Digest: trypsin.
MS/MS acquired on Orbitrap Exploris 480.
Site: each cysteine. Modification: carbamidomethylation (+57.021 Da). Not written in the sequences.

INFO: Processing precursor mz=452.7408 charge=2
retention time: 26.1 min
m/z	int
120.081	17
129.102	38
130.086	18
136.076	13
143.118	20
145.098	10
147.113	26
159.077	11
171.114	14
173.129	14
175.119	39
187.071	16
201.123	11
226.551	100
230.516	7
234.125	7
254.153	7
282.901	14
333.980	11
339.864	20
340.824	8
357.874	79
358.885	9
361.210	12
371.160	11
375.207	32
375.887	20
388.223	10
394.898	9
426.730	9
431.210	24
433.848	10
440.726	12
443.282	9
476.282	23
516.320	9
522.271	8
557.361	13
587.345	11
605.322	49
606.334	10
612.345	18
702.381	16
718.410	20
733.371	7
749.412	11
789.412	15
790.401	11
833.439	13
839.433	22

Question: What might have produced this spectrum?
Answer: ADIETSIR [0.99]

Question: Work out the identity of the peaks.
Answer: 159.08 -> a2+, 175.12 -> y1+, 187.07 -> b2+, 476.28 -> y4+, 605.32 -> y5+, 718.41 -> y6+, 833.44 -> y7+

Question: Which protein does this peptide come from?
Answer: NADP-dependent oxidoreductase domain-containing protein (FOMPIDRAFT_1029351, S8FLJ3, Fomitopsis schrenkii), residues 81 to 88.

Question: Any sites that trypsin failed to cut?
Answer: It has none.